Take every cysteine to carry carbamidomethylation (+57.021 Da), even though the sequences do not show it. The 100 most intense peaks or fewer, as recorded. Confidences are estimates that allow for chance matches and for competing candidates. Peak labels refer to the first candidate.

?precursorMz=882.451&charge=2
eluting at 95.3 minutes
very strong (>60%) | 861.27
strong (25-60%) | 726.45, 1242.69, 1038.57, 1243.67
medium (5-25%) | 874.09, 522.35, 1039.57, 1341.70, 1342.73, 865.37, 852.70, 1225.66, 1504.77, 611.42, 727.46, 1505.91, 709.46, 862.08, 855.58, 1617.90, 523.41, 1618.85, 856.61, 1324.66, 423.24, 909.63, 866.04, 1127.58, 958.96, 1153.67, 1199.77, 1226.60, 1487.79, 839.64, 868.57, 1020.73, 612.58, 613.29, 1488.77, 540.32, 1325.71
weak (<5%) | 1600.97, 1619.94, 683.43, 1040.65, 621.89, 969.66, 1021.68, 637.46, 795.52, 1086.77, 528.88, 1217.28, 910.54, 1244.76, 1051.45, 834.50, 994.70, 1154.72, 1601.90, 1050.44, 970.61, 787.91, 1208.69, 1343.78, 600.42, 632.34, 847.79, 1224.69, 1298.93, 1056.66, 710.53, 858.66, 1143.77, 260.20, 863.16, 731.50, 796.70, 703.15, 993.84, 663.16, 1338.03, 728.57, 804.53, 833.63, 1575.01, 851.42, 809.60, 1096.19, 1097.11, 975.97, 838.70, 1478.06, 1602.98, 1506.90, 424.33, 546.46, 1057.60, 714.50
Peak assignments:
mz,ion
260.20,y2 +LK
423.24,y3 +Y
637.46,y5 +DV
795.52,y7 +SA
1038.57,y9 +EN
1153.67,y10 +D
540.32,b4
611.42,b5 +A
726.45,b6 +D
855.58,b7 +E
969.66,b8 +N
1056.66,b9 +S
1127.58,b10 +A
1242.69,b11 +D
1341.70,b12 +V
1504.77,b13 +Y
1617.90,b14 +L
709.46,b6-NH3
1225.66,b11-NH3
1324.66,b12-NH3
1487.79,b13-NH3
522.35,y4 or b4-H2O
424.33,y3 13C
612.58,b5 13C
710.53,b6-NH3 13C
727.46,b6 13C
796.70,y7 13C
1057.60,b9 13C
1154.72,y10 13C
1226.60,b11-NH3 13C
1243.67,b11 13C
1325.71,b12-NH3 13C
1342.73,b12 13C
1488.77,b13-NH3 13C
1505.91,b13 13C
1618.85,b14 13C
Match: [Carbamyl]-LNRLADENSADVYLK
Confidence: 85%
Could also be: none
PTMs: carbamylation on the N-terminus; Theoretical neutral mass: 1762.8850 Da; Explained intensity: 51%; Backbone bonds with an ion: 11 of 14; Protein: Cysteine synthase (cysK, P37887); Protein positions: 20-34; Protein's organism: Bacillus subtilis; Order taken from the database: L1-L4

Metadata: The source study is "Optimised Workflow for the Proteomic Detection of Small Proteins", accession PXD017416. The biological material was derived from Bacillus subtilis subsp. subtilis str. 168. Sample conditions: strain: 168 trp+; material: cells; extract: Lys-C digest; method: LTQ Orbitrap Elite, CID. Which fragmentation method? CID. Low-resolution MS/MS; allow 0.5 m/z on fragment masses.